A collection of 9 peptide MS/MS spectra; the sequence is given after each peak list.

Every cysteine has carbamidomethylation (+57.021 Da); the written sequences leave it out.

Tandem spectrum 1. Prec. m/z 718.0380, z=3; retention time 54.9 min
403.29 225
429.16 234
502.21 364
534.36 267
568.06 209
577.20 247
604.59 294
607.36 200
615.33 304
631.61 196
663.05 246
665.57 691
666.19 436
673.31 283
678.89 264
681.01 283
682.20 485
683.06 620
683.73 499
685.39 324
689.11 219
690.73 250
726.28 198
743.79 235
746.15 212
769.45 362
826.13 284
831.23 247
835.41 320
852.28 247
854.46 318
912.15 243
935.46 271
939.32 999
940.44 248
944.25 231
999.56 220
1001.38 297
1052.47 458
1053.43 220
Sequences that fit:
- LR(+6)EEM(ox)EEITQQQLVHDK(+4) | 0.99
Modified residues: a heavy SILAC label on R2, oxidation on M5 and a SILAC label on K17
Calculated mass: 2151.0875 Da
Precursor error: +2.2 ppm
Cleavages seen: 8 of 16
Protein's organism: Homo sapiens
Assigned peaks: 403.29 (y3), 502.21 (y4), 534.36 (b4 or y13-H2O+++), 577.20 (b9++), 607.36 (y10++), 615.33 (y5), 769.45 (b12++), 826.13 (b13++), 939.32 (b7), 940.44 (b7 isotope), 944.25 (b15++), 999.56 (y8), 1001.38 (b16++), 1052.47 (b8), 1053.43 (b8 isotope)

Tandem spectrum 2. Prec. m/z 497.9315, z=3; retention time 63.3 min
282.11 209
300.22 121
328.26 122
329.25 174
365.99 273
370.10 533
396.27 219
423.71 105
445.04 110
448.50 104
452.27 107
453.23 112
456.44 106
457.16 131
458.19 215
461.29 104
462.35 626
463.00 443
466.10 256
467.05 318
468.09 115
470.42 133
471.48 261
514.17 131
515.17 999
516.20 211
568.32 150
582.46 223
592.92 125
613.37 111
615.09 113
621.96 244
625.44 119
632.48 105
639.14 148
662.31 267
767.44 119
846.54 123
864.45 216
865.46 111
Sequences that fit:
- K(+8)IPSVEDSLGEGSR(+10) | 0.85
Modified residues: a heavy SILAC label on K1 and a heavy SILAC label on R14
Calculated mass: 1490.7696 Da
Precursor error: +2.1 ppm
Cleavages seen: 6 of 13
Protein's organism: Homo sapiens
Assigned peaks: 329.25 (y3 or b3-H2O), 423.71 (b8-H2O++), 458.19 (y4), 515.17 (y5), 516.20 (y5 isotope), 582.46 (b11++), 621.96 (y12++), 662.31 (b6), 864.45 (b8), 865.46 (b8 isotope)

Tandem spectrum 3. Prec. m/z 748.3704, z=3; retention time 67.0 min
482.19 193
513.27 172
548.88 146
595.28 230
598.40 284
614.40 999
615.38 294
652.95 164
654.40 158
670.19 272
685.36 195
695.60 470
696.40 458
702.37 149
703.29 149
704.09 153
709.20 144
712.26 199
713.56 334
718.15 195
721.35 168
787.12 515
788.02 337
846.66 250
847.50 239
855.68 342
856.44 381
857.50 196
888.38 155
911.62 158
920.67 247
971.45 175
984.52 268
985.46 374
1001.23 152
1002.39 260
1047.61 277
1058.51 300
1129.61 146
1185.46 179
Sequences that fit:
- CNEEHPAYLASDEITTVR(+6)K(+4) | 0.99
Modified residues: a heavy SILAC label on R18 and a SILAC label on K19
Calculated mass: 2242.0933 Da
Precursor error: -1.8 ppm
Cleavages seen: 11 of 18
Protein's organism: Homo sapiens
Assigned peaks: 513.27 (y4), 548.88 (b9-H2O++), 614.40 (y5), 615.38 (y5 isotope), 670.19 (b5), 685.36 (b12-H2O++), 787.12 (y14++), 855.68 (y15++), 856.44 (y7), 857.50 (y7 isotope), 911.62 (y16-H2O++), 920.67 (y16++), 971.45 (y8), 985.46 (y17++), 1001.23 (b8), 1058.51 (y9), 1129.61 (y10), 1185.46 (b10)

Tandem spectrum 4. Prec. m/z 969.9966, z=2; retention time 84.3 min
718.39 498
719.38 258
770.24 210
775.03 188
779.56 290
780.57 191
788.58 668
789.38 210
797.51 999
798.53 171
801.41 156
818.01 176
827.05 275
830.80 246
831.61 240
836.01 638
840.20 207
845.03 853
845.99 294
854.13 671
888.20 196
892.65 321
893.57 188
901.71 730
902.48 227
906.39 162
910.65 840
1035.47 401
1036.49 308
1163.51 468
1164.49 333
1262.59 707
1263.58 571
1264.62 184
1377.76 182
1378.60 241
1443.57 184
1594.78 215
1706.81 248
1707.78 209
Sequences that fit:
- K(+4)LASQADSTEQVDDTILT | 0.99
Modified residues: a SILAC label on K1
Calculated mass: 1937.9731 Da
Precursor error: +2.8 ppm
Cleavages seen: 9 of 17
Protein's organism: Homo sapiens
Assigned peaks: 718.39 (b7), 719.38 (b7 isotope), 797.51 (b15++), 854.13 (b16++), 906.39 (b9), 910.65 (b17++), 1035.47 (b10), 1036.49 (b10 isotope), 1163.51 (b11), 1164.49 (b11 isotope), 1262.59 (b12), 1263.58 (b12 isotope), 1377.76 (b13), 1706.81 (b16), 1707.78 (b16 isotope)

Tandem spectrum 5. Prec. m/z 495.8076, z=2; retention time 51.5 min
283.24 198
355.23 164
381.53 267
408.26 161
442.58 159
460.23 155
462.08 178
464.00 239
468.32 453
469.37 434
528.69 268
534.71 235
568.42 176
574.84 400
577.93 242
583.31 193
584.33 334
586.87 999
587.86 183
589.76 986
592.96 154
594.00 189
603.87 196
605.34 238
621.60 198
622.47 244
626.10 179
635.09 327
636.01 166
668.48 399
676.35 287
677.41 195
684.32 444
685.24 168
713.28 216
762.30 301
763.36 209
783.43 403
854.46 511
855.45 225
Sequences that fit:
- K(+8)AVTDLLGR(+10) | 0.99
Modified residues: a heavy SILAC label on K1 and a heavy SILAC label on R9
Calculated mass: 989.5988 Da
Precursor error: +1.8 ppm
Cleavages seen: 6 of 8
Protein's organism: Homo sapiens
Assigned peaks: 355.23 (y3), 408.26 (b4), 468.32 (y4), 583.31 (y5), 684.32 (y6), 685.24 (y6 isotope), 783.43 (y7), 854.46 (y8), 855.45 (y8 isotope)

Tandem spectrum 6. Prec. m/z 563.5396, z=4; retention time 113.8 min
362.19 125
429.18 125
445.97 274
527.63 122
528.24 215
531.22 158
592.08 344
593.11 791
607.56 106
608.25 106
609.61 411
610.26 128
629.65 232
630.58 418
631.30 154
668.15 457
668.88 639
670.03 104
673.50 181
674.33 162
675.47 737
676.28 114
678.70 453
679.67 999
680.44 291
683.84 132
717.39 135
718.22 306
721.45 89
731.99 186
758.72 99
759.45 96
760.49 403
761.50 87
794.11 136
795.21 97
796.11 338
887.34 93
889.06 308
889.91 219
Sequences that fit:
- VDFLGEAGIMGQFSHHNIIR(+10) | 0.90
Modified residues: a heavy SILAC label on R20
Calculated mass: 2250.1243 Da
Precursor error: +2.2 ppm
Cleavages seen: 6 of 19
Protein's organism: Homo sapiens
Assigned peaks: 362.19 (b3), 531.22 (y14+++), 593.11 (y16+++), 609.61 (b12++ or y10++), 675.47 (y11++), 718.22 (y19+++ or b14-H2O++), 731.99 (y12++), 760.49 (y13++), 796.11 (y14++), 889.06 (y16++)

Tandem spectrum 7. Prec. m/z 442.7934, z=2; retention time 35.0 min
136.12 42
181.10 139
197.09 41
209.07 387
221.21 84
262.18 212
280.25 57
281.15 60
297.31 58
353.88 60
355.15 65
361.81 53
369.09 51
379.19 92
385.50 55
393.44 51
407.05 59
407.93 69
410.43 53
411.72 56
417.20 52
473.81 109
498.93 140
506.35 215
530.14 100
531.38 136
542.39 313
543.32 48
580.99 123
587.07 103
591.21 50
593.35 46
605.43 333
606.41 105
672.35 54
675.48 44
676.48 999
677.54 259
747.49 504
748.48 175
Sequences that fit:
- HAAVLVLR(+6) | 0.99
Modified residues: a heavy SILAC label on R8
Calculated mass: 883.5699 Da
Precursor error: +2.7 ppm
Cleavages seen: 5 of 7
Protein's organism: Homo sapiens
Assigned peaks: 181.10 (y1 or a2), 209.07 (b2), 262.18 (b3-H2O), 280.25 (b3), 379.19 (b4), 506.35 (y4), 591.21 (b6), 605.43 (y5), 606.41 (y5 isotope), 676.48 (y6), 677.54 (y6 isotope), 747.49 (y7), 748.48 (y7 isotope)

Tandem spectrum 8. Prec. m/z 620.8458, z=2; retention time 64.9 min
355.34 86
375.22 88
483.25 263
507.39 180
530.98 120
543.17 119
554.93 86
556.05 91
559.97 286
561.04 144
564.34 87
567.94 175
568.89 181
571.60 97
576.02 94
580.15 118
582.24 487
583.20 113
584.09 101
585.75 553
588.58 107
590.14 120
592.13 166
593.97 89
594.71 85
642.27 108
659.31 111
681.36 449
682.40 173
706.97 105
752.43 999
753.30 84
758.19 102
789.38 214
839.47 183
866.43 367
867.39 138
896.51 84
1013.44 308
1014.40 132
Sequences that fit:
- NLM(ox)NAVVQTVK(+8) | 0.99
Modified residues: oxidation on M3 and a heavy SILAC label on K11
Calculated mass: 1239.6737 Da
Precursor error: +2.7 ppm
Cleavages seen: 6 of 10
Assigned peaks: 375.22 (b3), 483.25 (y4), 507.39 (y9++), 543.17 (b5-NH3), 582.24 (y5), 583.20 (y5 isotope), 642.27 (b6-NH3), 659.31 (b6), 681.36 (y6), 682.40 (y6 isotope), 752.43 (y7), 753.30 (y7 isotope), 758.19 (b7), 866.43 (y8), 867.39 (y8 isotope), 1013.44 (y9), 1014.40 (y9 isotope)

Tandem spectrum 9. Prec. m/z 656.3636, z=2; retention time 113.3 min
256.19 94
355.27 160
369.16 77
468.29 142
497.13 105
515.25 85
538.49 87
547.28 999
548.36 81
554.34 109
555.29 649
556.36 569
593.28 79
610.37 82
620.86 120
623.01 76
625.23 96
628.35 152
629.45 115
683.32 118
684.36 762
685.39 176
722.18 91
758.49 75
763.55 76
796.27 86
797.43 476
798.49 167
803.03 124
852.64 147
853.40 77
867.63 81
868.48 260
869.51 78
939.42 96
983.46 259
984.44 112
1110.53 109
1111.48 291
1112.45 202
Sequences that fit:
- TVQDALESLVAR(+10) | 0.99
Modified residues: a heavy SILAC label on R12
Calculated mass: 1310.7069 Da
Precursor error: +4.3 ppm
Cleavages seen: 9 of 11
Protein's organism: Homo sapiens
Assigned peaks: 256.19 (y2), 355.27 (y3), 468.29 (y4), 497.13 (b5-H2O), 515.25 (b5), 547.28 (y10-H2O++), 555.29 (y5), 610.37 (b6-H2O), 628.35 (b6), 684.36 (y6), 685.39 (y6 isotope), 797.43 (y7), 798.49 (y7 isotope), 868.48 (y8), 869.51 (y8 isotope), 939.42 (b9-H2O), 983.46 (y9), 984.44 (y9 isotope), 1110.53 (b11-NH3), 1111.48 (y10), 1112.45 (y10 isotope)

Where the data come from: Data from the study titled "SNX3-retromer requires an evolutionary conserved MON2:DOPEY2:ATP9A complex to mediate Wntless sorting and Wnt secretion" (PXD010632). Derived from Homo sapiens. SILAC-labelled (light/medium/heavy) RPE-1 cells lysed in NP40 buffer; GFP nanotrap immunoisolation; pooled beads eluted in LDS buffer; SDS-PAGE separation; LC-MS/MS on LTQ Orbitrap Velos. The proteins had been digested by trypsin. The spectra come from LTQ Orbitrap Velos, and fragmentation was by CID. Low-resolution MS/MS; allow 0.5 m/z on fragment masses.